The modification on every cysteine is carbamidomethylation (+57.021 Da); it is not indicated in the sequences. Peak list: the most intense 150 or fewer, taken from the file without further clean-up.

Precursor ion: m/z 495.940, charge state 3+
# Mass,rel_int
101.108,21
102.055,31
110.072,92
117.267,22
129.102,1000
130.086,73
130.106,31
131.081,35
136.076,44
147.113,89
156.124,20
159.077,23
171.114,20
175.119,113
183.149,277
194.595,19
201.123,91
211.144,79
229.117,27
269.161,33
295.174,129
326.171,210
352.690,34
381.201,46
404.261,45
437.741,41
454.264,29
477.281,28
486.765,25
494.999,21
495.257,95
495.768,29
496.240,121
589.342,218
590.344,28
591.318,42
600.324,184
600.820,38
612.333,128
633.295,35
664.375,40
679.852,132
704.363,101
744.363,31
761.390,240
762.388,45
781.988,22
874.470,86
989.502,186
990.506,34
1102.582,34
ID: GTKPIDLGN(deam)GQTRK, confident, 99%
Modifications: deamidation on N9
Share of listed intensity explained: 82%
Protein: Fumarylacetoacetase (FAH, P16930)
Position in protein: 369-382
Organism: Homo sapiens
Order taken from the database: G1-T2, G10-Q11, T12-R13
What each peak is: 101.108 (Imm-K) | 129.102 (y1-H2O) | 130.086 (y1-NH3) | 130.106 (y1-H2O isotope) | 131.081 (a2) | 147.113 (y1) | 159.077 (b2) | 171.114 (internal-LG) | 183.149 (internal-PI-CO) | 201.123 (internal-ID-CO) | 211.144 (internal-PI) | 229.117 (internal-ID) | 269.161 (b3-H2O) | 295.174 (y5(2+)) | 326.171 (internal-PID) | 352.690 (y6(2+)) | 381.201 (y7(2+)) | 404.261 (y3) | 437.741 (y8(2+)) | 454.264 (internal-KPID) | 589.342 (y5) | 590.344 (y5 isotope) | 591.318 (y11-H2O(2+)) | 600.324 (y11(2+)) | 600.820 (y11(2+) isotope) | 612.333 (b6) | 664.375 (y12(2+)) | 704.363 (y6) | 744.363 (y7-NH3) | 761.390 (y7) | 762.388 (y7 isotope) | 874.470 (y8) | 989.502 (y9) | 990.506 (y9 isotope) | 1102.582 (y10)

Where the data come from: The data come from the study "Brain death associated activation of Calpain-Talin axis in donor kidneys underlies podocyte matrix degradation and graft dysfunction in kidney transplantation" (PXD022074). The sample derives from Homo sapiens. The sample: run type: fraction series; material: kidney cortex biopsy, pooled; fraction: gel slice 15. Proteins were cut into peptides with trypsin. Data were collected on Q Exactive HF.